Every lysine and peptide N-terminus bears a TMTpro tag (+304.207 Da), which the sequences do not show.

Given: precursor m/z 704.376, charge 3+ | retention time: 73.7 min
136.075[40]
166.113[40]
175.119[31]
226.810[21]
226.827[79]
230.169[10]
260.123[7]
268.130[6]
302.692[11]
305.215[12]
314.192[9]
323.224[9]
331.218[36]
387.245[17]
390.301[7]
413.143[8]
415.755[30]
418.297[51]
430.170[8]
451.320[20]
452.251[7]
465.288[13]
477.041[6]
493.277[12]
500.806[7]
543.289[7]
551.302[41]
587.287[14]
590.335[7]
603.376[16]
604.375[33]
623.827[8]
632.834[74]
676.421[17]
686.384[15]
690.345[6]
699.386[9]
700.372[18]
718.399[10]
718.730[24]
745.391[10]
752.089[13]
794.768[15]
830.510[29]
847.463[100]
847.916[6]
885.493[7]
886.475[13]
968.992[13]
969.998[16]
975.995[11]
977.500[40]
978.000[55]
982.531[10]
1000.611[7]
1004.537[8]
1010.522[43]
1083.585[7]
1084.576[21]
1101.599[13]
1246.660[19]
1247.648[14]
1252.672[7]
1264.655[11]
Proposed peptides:
1. LWQDYPTSVLASDRR - almost certain, 99%
Calculated mass: 2110.1132 Da; Backbone bonds with an ion: 9 of 14; Observed mass: 2110.106 Da; Stretches of unproven order: S8-D13
Annotation:
136.075[40] [immonium Y]
166.113[40] [y(2)(2+)]
175.119[31] [y(1)]
226.810[21] [n/a]
226.827[79] [n/a]
230.169[10] [n/a]
260.123[7] [n/a]
268.130[6] [n/a]
302.692[11] [n/a]
305.215[12] [whole tag]
314.192[9] [y(2)-NH3]
323.224[9] [n/a]
331.218[36] [y(2)]
387.245[17] [n/a]
390.301[7] [a(1)]
413.143[8] [n/a]
415.755[30] [n/a]
418.297[51] [b(1)]
430.170[8] [internal WQD]
451.320[20] [n/a]
452.251[7] [y(8)(2+)]
465.288[13] [n/a]
477.041[6] [n/a]
493.277[12] [n/a]
500.806[7] [n/a]
543.289[7] [n/a]
551.302[41] [y(10)(2+)]
587.287[14] [y(5)-NH3]
590.335[7] [n/a]
603.376[16] [n/a]
604.375[33] [b(2)]
623.827[8] [y(11)-H2O(2+)]
632.834[74] [y(11)(2+)]
676.421[17] [n/a]
686.384[15] [n/a]
690.345[6] [y(12)(2+)]
699.386[9] [y(6)-H2O]
700.372[18] [y(6)-NH3]
718.399[10] [n/a]
718.730[24] [n/a]
745.391[10] [n/a]
752.089[13] [n/a]
794.768[15] [n/a]
830.510[29] [n/a]
847.463[100] [b(4)]
847.916[6] [n/a]
885.493[7] [y(8)-H2O]
886.475[13] [y(8)-NH3]
968.992[13] [b(14)(2+)]
969.998[16] [n/a]
975.995[11] [n/a]
977.500[40] [n/a]
978.000[55] [n/a]
982.531[10] [a(5)]
1000.611[7] [n/a]
1004.537[8] [y(9)]
1010.522[43] [b(5)]
1083.585[7] [y(10)-H2O]
1084.576[21] [y(10)-NH3]
1101.599[13] [y(10)]
1246.660[19] [y(11)-H2O]
1247.648[14] [n/a]
1252.672[7] [n/a]
1264.655[11] [y(11)]

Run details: Proteins were subjected to digestion with trypsin. Note that the instrument was Orbitrap Fusion Lumos.